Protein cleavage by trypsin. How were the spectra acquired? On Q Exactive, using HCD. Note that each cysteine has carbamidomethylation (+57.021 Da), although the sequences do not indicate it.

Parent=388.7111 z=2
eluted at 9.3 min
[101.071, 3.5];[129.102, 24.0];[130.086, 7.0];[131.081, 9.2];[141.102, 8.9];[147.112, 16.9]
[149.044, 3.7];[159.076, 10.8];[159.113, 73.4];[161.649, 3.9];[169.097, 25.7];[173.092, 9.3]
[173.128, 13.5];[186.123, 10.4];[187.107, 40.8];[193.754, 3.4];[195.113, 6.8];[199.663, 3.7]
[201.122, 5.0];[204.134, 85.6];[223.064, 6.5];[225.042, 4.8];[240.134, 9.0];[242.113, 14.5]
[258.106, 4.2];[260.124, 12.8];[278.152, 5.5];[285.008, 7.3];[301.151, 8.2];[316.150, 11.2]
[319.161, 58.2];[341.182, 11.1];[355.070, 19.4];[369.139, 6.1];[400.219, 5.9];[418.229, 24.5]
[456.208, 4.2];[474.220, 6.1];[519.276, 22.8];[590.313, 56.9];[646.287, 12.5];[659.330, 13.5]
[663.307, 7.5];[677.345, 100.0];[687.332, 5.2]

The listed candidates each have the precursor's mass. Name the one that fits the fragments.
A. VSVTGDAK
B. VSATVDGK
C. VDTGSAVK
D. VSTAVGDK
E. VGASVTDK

Chosen: B (VSATVDGK). Matched b and y ions by option: 4 for A, 8 for B, 3 for C, 6 for D and 2 for E.

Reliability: 0.99
Fragment ions: y1-H2O (129.102) | y1-NH3 (130.086) | int. SA-CO (131.081) | y1 (147.112) | int. SA (159.076) | a2 (159.113) | b2-H2O (169.097) | int. AT (173.092) | int. TV-CO (173.128) | y2-H2O (186.123) | b2 (187.107) | int. TV (201.122) | y2 (204.134) | b3-H2O (240.134) | int. SAT-H2O (242.113) | int. SAT (260.124) | y3-H2O (301.151) | int. TVD (316.150) | y3 (319.161) | b4-H2O (341.182) | y4-H2O (400.219) | y4 (418.229) | y5 (519.276) | y6 (590.313) | y7-H2O (659.330) | y7 (677.345)